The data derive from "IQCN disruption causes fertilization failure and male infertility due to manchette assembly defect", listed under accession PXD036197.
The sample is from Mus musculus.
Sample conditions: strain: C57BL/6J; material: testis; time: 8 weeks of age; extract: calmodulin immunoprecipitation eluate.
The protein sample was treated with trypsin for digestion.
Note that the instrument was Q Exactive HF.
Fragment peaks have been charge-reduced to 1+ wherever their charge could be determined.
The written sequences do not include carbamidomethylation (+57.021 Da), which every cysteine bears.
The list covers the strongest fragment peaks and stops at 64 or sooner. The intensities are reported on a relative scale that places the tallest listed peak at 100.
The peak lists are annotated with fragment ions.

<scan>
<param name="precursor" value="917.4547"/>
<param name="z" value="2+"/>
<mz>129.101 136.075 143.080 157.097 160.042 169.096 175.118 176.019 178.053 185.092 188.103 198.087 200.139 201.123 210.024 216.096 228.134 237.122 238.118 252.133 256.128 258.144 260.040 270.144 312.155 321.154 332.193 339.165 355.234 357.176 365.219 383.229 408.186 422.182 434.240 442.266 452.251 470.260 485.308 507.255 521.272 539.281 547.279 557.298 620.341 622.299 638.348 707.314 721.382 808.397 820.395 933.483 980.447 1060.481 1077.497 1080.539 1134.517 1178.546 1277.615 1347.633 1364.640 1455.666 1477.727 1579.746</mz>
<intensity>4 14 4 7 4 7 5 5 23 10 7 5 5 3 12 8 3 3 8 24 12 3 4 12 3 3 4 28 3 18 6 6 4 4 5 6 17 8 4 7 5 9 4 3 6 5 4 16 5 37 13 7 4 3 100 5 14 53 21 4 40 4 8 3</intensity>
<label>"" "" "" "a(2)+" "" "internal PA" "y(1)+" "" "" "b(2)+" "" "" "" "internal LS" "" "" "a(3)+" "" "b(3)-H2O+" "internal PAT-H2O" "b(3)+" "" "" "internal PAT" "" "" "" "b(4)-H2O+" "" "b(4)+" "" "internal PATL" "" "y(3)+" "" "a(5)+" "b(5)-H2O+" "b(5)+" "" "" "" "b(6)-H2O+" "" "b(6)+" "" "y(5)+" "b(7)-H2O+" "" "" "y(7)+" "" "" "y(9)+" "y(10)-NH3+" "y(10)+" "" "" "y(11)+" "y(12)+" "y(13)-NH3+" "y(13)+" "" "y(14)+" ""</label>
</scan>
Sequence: SPATLSVTPGDSVSLSCR 99%
Modified residues: only the fixed ones | Molecular formula: C75H128N22O29S | Calculated monoisotopic mass: 1832.8938 Da | Mass error: +0.6 ppm | Share of listed intensity explained: 68% | Bond coverage: 12 of 17 | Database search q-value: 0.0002 | Cleavage: one end was not made by the enzyme